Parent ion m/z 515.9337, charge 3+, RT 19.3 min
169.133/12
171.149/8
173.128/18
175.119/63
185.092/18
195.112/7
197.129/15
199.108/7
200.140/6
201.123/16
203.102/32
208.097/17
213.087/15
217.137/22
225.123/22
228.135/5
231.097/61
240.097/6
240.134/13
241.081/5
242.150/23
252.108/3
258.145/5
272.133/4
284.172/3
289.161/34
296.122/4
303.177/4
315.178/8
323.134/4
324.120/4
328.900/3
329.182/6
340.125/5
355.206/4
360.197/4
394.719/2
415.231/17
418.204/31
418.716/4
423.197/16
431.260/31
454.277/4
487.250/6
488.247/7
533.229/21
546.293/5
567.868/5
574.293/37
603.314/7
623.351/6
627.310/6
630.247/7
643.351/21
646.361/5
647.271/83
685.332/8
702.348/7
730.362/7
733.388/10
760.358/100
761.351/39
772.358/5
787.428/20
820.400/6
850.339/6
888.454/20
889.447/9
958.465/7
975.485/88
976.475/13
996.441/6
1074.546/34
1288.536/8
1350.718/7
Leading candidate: LQTEVSKLNDENR [confident, 99%]
Modifications: none | Formula: C63H108N20O25 | Precursor error: -0.1 ppm | Neutral mass: 1544.779 Da
Ion assignments: 175.12 y1 | 289.16 y2 | 418.20 y3 | 533.23 y4 | 647.27 y5 | 760.36 y6 | 888.45 y7 | 975.49 y8 | 488.25 y8(2+) | 1074.55 y9 | 242.15 b2 | 272.13 y2-NH3 | 630.25 y5-NH3 | 958.47 y8-NH3 | 225.12 b2-NH3 | 200.14 LN-CO internal | 203.10 TE-CO internal | 213.09 TE-H2O internal | 228.14 LN internal | 231.10 TE internal

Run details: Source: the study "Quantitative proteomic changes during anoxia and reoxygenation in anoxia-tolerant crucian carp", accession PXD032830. The enzyme used for digestion was trypsin. These spectra were measured on Q Exactive.